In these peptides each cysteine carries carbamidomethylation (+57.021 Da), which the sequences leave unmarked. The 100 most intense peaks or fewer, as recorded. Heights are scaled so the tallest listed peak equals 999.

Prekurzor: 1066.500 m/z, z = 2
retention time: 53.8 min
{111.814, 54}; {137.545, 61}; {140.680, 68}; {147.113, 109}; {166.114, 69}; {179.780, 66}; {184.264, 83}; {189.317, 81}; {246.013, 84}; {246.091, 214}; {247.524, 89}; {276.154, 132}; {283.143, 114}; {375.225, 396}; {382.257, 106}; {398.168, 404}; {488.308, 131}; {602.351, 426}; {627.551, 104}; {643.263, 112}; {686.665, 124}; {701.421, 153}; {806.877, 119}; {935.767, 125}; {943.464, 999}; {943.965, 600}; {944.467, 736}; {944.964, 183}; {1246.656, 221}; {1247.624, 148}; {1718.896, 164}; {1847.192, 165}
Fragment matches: 147.113: y(1), 276.154: y(2), 375.225: y(3), 488.308: y(4), 602.351: y(5), 701.421: y(6), 1246.656: y(10), 943.464: y(17)²⁺, 246.091: b(2), 283.143: int NPA, 398.168: int PAND, 943.965: y(17)²⁺ M+1, 944.467: y(17)²⁺ M+2, 944.964: y(17)²⁺ M+3
Proposed sequence: MNPANDGGQWDMLVNIVEK as its M+1 isotope (prob. 0.90)
Elemental formula: C91H143N25O30S2
Monoisotopic mass: 2129.9874 Da
Intensity explained: 73%
Protein: Bleomycin hydrolase (BLMH, Q13867)
Residues: 138-156
Order not fixed by the main ion series: M1-N2, P3-Q9, W10-L13

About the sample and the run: Sample source (organism): Homo sapiens. The fragmentation method was HCD.